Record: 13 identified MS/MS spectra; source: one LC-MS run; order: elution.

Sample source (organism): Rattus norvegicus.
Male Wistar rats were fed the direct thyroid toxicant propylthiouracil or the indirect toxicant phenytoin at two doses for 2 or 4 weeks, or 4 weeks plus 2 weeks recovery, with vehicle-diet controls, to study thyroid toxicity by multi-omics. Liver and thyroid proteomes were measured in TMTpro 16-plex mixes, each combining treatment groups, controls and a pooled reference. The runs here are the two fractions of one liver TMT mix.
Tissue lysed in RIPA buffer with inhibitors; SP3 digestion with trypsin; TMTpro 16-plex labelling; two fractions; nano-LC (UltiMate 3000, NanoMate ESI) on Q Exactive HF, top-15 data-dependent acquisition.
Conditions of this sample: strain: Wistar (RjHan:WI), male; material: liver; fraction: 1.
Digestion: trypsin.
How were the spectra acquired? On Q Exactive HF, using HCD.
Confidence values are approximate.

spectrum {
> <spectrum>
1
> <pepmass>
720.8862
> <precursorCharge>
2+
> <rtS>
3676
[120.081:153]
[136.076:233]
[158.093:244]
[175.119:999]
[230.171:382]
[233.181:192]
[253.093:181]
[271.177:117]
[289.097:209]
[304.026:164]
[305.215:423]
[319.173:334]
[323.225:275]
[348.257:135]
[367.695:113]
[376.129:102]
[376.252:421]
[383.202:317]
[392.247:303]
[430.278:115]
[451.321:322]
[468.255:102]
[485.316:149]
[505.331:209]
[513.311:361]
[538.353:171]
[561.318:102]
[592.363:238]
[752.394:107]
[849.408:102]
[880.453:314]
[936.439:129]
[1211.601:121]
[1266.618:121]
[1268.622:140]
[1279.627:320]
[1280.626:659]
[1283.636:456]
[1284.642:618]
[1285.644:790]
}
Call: [TMTpro]-SLSC[Carbamidomethyl]QMAALR, almost certain
Annotation: y1 +R 175.119, y4 +AAL 430.278, y5 +M 561.318, y7 +C[Carbamidomethyl]Q 849.408, y8 +S 936.439, b1 +[TMTpro]-S 392.247, b2 +L 505.331, b3 +S 592.363, b4 +C[Carbamidomethyl] 752.394, b5 +Q 880.453, y1-NH3 158.093, y2-NH3 271.177, internal SC[Carbamidomethyl]Q 376.129, intact tag 305.215

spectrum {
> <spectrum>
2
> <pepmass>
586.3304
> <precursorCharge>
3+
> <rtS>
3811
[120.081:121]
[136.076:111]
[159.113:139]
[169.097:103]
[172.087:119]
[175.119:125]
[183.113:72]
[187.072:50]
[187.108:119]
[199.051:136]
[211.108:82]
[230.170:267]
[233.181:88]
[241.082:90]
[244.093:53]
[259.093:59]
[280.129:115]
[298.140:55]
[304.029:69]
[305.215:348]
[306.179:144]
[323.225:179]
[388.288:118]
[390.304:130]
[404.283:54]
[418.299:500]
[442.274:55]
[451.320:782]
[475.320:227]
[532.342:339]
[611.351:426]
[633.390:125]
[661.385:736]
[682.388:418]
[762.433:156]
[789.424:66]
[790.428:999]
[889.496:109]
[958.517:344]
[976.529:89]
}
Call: [TMTpro]-LGGEEVSVAC[Carbamidomethyl]K[TMTpro], almost certain
Annotation: y1 +K[TMTpro] 451.320, y2 +C[Carbamidomethyl] 611.351, y2++ 306.179, y3 +A 682.388, b1 +[TMTpro]-L 418.299, b2 +G 475.320, b3 +G 532.342, b4 +E 661.385, b5 +E 790.428, b6 +V 889.496, b7 +S 976.529, b7-H2O 958.517, a1 390.304, a4 633.390, a5 762.433, internal VS-CO 159.113, internal VS-H2O 169.097, internal GE 187.072, internal VS 187.108, internal EE-H2O 241.082, internal GGE 244.093, internal EE 259.093, intact tag 305.215

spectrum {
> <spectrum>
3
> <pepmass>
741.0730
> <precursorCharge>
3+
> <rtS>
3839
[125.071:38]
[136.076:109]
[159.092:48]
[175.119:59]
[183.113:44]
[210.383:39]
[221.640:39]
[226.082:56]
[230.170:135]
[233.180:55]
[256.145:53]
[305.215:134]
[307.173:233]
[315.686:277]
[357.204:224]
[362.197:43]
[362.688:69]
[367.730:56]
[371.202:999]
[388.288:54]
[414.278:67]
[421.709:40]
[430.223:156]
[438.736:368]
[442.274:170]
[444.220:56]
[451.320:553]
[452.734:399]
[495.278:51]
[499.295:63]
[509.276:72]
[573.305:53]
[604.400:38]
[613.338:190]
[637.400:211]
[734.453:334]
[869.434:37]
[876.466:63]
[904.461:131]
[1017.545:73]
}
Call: [TMTpro]-HGNQYIQVNEPWK[TMTpro], almost certain
Annotation: y1 +K[TMTpro] 451.320, y2 +W 637.400, y3 +P 734.453, y3++ 367.730, b1 +[TMTpro]-H 442.274, b1++ 221.640, b2 +G 499.295, b3 +N 613.338, b3++ 307.173, b4++ +Q 371.202, b5 +Y 904.461, b5++ 452.734, b6 +I 1017.545, b6++ 509.276, b7++ +Q 573.305, b4-H2O++ 362.197, b4-NH3++ 362.688, b5-NH3++ 444.220, a1 414.278, a5 876.466, Y immonium 136.076, W immonium 159.092, intact tag 305.215

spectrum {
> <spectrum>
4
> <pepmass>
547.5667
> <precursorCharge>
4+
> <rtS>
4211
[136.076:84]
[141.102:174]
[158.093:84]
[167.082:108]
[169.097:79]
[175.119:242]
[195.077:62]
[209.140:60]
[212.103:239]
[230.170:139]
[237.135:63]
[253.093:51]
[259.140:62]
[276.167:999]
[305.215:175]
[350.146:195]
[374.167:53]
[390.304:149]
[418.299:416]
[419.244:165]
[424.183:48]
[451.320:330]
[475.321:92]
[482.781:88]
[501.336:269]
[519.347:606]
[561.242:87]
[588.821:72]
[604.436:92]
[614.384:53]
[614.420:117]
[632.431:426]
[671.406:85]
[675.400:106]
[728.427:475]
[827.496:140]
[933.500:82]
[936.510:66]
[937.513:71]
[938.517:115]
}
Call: [TMTpro]-ITLPAPNPDHVGGYK[TMTpro], almost certain
Annotation: y1 +K[TMTpro] 451.320, y2 +Y 614.384, y3 +G 671.406, y4 +G 728.427, y5 +V 827.496, y6++ +H 482.781, y8++ +PD 588.821, b1 +[TMTpro]-I 418.299, b2 +T 519.347, b3 +L 632.431, b2-H2O 501.336, b3-H2O 614.420, a1 390.304, a3 604.436, internal PA-CO 141.102, internal PA 169.097, internal HV-CO 209.140, internal PN 212.103, internal HV 237.135, internal DH 253.093, internal PDH 350.146, internal PNPD 424.183, internal PNPDH 561.242, Y immonium 136.076, intact tag 305.215

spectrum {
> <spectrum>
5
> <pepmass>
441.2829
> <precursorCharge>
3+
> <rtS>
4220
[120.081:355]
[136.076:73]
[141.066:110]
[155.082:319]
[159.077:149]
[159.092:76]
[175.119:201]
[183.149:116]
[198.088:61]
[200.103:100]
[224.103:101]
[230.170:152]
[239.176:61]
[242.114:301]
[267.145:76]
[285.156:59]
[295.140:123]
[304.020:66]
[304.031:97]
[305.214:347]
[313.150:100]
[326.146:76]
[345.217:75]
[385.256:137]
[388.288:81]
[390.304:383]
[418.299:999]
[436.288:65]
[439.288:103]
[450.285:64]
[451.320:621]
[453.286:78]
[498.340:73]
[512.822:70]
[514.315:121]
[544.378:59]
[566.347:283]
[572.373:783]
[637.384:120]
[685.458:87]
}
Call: [TMTpro]-IPGLADK[TMTpro], almost certain
Annotation: y1 +K[TMTpro] 451.320, y2 +D 566.347, y3 +A 637.384, b1 +[TMTpro]-I 418.299, b3 +PG 572.373, b4 +L 685.458, a1 390.304, a3 544.378, internal PG 155.082, intact tag 305.214

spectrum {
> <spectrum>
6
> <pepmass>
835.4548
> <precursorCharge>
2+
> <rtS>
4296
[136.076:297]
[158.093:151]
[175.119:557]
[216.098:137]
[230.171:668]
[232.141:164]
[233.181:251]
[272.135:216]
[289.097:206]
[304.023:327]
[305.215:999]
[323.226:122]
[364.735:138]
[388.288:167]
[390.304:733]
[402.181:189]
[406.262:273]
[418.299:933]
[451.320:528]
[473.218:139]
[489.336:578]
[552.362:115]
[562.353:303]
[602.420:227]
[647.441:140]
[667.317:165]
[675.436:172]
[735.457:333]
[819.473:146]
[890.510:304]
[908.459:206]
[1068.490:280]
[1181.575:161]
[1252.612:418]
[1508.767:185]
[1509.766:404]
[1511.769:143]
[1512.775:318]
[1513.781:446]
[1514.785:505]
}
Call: [TMTpro]-IAIC[Carbamidomethyl]GAISQYNR, almost certain
Annotation: y1 +R 175.119, y5 667.317, y8 +GAI 908.459, y9 +C[Carbamidomethyl] 1068.490, y10 +I 1181.575, y11 +A 1252.612, b1 +[TMTpro]-I 418.299, b2 +A 489.336, b3 +I 602.420, b5 +C[Carbamidomethyl]G 819.473, b6 +A 890.510, y1-NH3 158.093, y2-NH3 272.135, a1 390.304, internal SQ 216.098, internal C[Carbamidomethyl]GA 289.097, internal AIC[Carbamidomethyl]G 402.181, Y immonium 136.076, intact tag 305.215

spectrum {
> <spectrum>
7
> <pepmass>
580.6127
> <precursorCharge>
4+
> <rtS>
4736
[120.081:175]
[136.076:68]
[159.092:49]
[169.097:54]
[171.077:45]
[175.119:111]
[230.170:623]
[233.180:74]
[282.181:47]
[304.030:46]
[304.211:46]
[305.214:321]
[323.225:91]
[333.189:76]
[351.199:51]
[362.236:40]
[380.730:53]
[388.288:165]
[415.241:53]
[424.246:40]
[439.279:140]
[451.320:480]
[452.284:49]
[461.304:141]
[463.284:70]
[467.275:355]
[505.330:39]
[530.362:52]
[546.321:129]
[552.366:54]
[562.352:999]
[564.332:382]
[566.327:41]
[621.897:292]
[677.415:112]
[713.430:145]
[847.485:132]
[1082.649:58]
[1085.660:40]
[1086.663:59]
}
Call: [TMTpro]-GTTITSVLPK[TMTpro]PALVASR, almost certain
Annotation: y1 +R 175.119, y3 +AS 333.189, y7 713.430, y9++ +PK[TMTpro] 621.897, b1 +[TMTpro]-G 362.236, b2 +T 463.284, b3 +T 564.332, b4 +I 677.415, b3-H2O 546.321, b6-H2O 847.485, internal PAL 282.181, internal PALVA 452.284, intact tag 305.214

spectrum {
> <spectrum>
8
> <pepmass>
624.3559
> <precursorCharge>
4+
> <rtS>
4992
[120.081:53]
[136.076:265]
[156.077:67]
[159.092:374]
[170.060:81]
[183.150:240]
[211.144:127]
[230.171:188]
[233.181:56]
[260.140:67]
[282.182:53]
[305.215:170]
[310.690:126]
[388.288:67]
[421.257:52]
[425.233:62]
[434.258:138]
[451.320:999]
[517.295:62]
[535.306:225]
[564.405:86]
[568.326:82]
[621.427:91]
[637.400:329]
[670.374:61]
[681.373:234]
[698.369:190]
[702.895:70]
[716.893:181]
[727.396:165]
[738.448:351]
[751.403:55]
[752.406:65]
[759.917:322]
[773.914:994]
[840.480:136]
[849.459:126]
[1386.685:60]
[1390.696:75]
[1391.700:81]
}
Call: [TMTpro]-ETYPALRPEANPLTWK[TMTpro], almost certain
Annotation: y1 +K[TMTpro] 451.320, y2 +W 637.400, y3 +T 738.448, b1 +[TMTpro]-E 434.258, b2 +T 535.306, b3 +Y 698.369, b7++ 568.326, b9++ +PE 681.373, b10++ +A 716.893, b11++ +N 773.914, y2-NH3++ 310.690, b2-H2O 517.295, a3 670.374, internal PL-CO 183.150, internal PL 211.144, internal PAL 282.182, Y immonium 136.076, W immonium 159.092, intact tag 305.215

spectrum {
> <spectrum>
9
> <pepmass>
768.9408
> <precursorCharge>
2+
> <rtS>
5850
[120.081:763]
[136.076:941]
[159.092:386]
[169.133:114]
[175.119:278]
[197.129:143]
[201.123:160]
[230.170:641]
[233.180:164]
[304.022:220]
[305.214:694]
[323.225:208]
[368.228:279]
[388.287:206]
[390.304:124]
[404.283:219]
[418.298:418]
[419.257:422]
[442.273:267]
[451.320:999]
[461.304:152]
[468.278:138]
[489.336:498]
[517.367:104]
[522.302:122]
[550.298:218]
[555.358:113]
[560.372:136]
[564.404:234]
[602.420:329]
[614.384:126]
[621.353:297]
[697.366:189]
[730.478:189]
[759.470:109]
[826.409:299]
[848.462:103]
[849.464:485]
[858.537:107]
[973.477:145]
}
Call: [TMTpro]-NMFEFLK[TMTpro], almost certain
Annotation: y1 +K[TMTpro] 451.320, y2 +L 564.404, b1 +[TMTpro]-N 419.257, b2 +M 550.298, b3 +F 697.366, b4 +E 826.409, b5 +F 973.477, a2 522.302, F immonium 120.081, intact tag 305.214

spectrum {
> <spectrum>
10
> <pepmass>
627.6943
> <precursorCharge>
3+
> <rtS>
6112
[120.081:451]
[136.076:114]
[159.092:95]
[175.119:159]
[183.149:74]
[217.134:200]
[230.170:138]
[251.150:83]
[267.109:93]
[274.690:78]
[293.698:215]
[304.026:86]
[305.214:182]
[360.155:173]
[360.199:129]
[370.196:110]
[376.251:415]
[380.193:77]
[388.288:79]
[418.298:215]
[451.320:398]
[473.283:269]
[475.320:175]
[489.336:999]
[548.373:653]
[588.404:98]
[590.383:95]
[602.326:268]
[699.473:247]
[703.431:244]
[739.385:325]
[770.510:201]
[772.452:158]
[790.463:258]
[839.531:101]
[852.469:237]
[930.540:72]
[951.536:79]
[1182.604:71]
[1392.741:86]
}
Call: [TMTpro]-ALPLAC[Carbamidomethyl]VLHELGAGR, almost certain
Annotation: y1 +R 175.119, y4 +GAG 360.199, y5 +L 473.283, y6 +E 602.326, y7 +H 739.385, y7++ 370.196, y8 +L 852.469, y9 +V 951.536, y11 +AC[Carbamidomethyl] 1182.604, y13 +PL 1392.741, b1 +[TMTpro]-A 376.251, b2 +L 489.336, b4 +PL 699.473, b5 +A 770.510, b6 +C[Carbamidomethyl] 930.540, internal LH 251.150, internal HE 267.109, internal LHE 380.193, intact tag 305.214

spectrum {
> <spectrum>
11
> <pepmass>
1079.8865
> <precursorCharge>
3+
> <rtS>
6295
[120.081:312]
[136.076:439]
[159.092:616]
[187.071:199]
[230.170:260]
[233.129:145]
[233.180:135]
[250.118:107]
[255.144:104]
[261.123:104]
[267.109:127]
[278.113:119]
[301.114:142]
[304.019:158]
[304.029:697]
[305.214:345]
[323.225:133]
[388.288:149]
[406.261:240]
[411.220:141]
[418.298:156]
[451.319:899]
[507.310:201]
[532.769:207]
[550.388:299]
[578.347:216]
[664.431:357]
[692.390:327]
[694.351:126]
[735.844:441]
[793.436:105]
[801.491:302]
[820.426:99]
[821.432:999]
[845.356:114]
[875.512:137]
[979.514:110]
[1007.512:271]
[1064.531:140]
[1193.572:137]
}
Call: [TMTpro]-TTANEWGENYFLIGPYFEHNVK[TMTpro], almost certain
Annotation: y1 +K[TMTpro] 451.319, y2 +V 550.388, y3 +N 664.431, y4 +H 801.491, b1 +[TMTpro]-T 406.261, b2 +T 507.310, b3 +A 578.347, b4 +N 692.390, b5 +E 821.432, b6 +W 1007.512, b7 +G 1064.531, b8 +E 1193.572, a5 793.436, a6 979.514, internal GE 187.071, internal PY-CO 233.129, internal NY-CO 250.118, internal PY 261.123, internal EH 267.109, internal NY 278.113, internal GEN 301.114, F immonium 120.081, Y immonium 136.076, W immonium 159.092, intact tag 305.214

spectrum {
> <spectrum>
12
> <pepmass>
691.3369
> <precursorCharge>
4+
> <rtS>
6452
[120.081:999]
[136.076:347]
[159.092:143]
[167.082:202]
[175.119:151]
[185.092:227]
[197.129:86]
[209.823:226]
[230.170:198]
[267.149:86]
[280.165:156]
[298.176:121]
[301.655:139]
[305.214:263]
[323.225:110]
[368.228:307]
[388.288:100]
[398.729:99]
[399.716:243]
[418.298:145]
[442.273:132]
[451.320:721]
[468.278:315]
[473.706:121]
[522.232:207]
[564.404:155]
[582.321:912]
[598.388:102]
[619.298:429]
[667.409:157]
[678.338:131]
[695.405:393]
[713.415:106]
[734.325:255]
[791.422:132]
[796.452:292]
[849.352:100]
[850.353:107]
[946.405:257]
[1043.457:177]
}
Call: [TMTpro]-YNLTPSIFFC[Carbamidomethyl]ATPPDDGNLC[Carbamidomethyl]R, almost certain
Annotation: y1 +R 175.119, y5 619.298, y6 +D 734.325, y7 +D 849.352, y8 +P 946.405, y8++ 473.706, y9 +P 1043.457, y9++ 522.232, b1 +[TMTpro]-Y 468.278, b2 +N 582.321, b3 +L 695.405, b4 +T 796.452, a3 667.409, internal PS-H2O 167.082, internal PS 185.092, internal PSI-H2O 280.165, internal PSI 298.176, F immonium 120.081, Y immonium 136.076, intact tag 305.214, y7 isotope 850.353

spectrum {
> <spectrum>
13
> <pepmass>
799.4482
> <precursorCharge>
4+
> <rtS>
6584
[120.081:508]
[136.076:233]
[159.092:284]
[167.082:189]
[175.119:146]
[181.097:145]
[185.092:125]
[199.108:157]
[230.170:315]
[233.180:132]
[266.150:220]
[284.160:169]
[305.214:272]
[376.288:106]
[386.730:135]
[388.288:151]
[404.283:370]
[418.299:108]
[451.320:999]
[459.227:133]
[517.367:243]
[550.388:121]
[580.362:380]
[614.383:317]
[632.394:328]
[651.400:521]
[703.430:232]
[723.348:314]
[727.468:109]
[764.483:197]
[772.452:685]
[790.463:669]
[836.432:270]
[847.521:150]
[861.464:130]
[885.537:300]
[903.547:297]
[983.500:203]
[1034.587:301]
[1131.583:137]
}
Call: [TMTpro]-VIDASIMPSVVSGNLNAPTIM[Oxidation]IAEK[TMTpro], highly likely
Annotation: y1 +K[TMTpro] 451.320, y2 +E 580.362, y3 +A 651.400, y4 +I 764.483, b1 +[TMTpro]-V 404.283, b2 +I 517.367, b3 +D 632.394, b4 +A 703.430, b5 +S 790.463, b6 +I 903.547, b7 +M 1034.587, y5-CH4SO 847.521, b3-H2O 614.383, b5-H2O 772.452, b6-H2O 885.537, a1 376.288, internal PS-H2O 167.082, internal PT-H2O 181.097, internal PS 185.092, internal PT 199.108, internal PSV-H2O 266.150, internal PSV 284.160, internal PTIM[Oxidation] 459.227, intact tag 305.214